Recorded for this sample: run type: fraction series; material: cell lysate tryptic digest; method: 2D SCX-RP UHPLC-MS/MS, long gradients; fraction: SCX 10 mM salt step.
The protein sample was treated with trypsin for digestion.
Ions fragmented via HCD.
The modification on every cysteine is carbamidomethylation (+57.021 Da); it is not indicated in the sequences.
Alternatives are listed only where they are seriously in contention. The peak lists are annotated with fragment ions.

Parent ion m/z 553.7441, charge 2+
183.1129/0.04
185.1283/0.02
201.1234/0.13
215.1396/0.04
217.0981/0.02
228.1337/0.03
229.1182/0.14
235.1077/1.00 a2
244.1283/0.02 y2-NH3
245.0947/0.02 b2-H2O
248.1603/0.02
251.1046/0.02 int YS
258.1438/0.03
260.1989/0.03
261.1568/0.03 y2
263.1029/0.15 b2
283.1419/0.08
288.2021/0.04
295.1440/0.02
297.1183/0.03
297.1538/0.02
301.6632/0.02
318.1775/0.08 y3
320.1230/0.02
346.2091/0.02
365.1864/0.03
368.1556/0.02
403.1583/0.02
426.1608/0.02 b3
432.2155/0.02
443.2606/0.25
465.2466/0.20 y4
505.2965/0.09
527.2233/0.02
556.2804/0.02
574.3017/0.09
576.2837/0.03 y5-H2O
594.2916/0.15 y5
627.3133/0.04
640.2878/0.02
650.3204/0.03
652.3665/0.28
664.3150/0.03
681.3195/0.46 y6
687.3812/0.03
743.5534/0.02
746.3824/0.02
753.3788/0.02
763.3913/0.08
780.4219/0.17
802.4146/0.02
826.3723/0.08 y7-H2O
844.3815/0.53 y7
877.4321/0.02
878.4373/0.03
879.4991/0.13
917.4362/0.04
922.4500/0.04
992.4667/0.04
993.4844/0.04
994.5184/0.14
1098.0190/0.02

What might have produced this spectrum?
DFYSEFGNK (confidence 99%)